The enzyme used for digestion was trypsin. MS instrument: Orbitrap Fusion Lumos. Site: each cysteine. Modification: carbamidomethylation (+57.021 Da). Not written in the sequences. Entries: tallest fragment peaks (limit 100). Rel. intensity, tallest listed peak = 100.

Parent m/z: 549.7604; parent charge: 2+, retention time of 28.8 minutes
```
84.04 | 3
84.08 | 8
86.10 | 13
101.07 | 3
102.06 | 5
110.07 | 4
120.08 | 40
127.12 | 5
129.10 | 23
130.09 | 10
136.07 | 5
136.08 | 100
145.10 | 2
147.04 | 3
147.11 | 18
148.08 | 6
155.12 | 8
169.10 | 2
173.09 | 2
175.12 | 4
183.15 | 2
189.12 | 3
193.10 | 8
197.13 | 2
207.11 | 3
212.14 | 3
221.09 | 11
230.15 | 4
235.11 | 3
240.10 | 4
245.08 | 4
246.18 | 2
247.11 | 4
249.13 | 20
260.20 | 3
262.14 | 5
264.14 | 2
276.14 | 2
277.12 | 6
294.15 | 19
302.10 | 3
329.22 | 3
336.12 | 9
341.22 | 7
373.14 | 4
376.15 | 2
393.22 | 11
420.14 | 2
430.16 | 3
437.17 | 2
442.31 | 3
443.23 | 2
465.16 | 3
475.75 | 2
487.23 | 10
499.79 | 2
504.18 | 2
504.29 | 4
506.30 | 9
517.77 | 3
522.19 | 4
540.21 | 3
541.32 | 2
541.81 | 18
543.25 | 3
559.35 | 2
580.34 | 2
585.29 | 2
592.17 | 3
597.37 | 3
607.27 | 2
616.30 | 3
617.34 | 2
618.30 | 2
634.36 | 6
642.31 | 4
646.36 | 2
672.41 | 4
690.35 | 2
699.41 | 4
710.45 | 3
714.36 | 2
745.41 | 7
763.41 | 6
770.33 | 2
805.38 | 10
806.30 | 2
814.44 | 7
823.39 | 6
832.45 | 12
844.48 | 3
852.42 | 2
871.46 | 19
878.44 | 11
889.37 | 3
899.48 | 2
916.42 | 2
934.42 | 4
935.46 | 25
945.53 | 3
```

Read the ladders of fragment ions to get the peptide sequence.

The precursor m/z of 549.7604 at charge 2+ translates to a neutral mass of 1097.506 Da.

Stepping through the y ions from the C-terminus, beginning from water plus a proton (19.018):
y1 147.11: +128.09 = K
y2 294.15: +147.04 = M(+15.99)
y3 393.22: +99.07 = V
y4 506.30: +113.08 = L/I
y5 634.36: +128.06 = Q
y6 763.41: +129.05 = E
y7 878.44: +115.03 = D
y8 935.46: +57.02 = G
What remains between the final y ion and the whole peptide (MH+)? 163.05 = Y

b series read N-terminus first; origin at a proton (1.007):
b2 221.09: +220.08 = a gap that may be G + Y (this step gives no order)
b3 336.12: +115.03 = D
b4 465.16: +129.04 = E
b? 805.38: +340.22 = unidentified residues
The last b ion falls 275.12 short of MH+ minus water, which corresponds to a gap that may be F + Q, or K + M(+15.99) (this step gives no order)

YGDEQLVM(+15.99)K matches; calculated mass 1097.506 Da. The steps do not tell L from I, so the letters chosen there are not shown by the ladders.

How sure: firm, 99%
Peak identities:
m/z 136.08: imm. Y
m/z 935.46: y8
m/z 129.10: y1-H2O
m/z 871.46: y8-CH4SO
m/z 294.15: y2
m/z 147.11: y1
m/z 86.10: imm. L/I
m/z 393.22: y3
m/z 221.09: b2
m/z 878.44: y7
m/z 805.38: b7
m/z 130.09: y1-NH3
m/z 336.12: b3
m/z 506.30: y4
m/z 84.08: imm. K-NH3
m/z 193.10: a2
m/z 341.22: int QLV
m/z 814.44: y7-CH4SO
m/z 277.12: y2-NH3
m/z 763.41: y6
m/z 634.36: y5
m/z 102.06: imm. E
m/z 230.15: y2-CH4SO
m/z 699.41: y6-CH4SO
m/z 247.11: int VM(+15.99)
m/z 373.14: int DEQ
m/z 245.08: int DE
m/z 329.22: y3-CH4SO
m/z 302.10: int GDE
m/z 442.31: y4-CH4SO
m/z 84.04: imm. E-H2O
m/z 517.77: prec-CH4SO^2
m/z 430.16: int GDEQ
m/z 101.07: imm. Q
m/z 465.16: b4
m/z 437.17: a4
m/z 617.34: y5-NH3
m/z 276.14: y2-H2O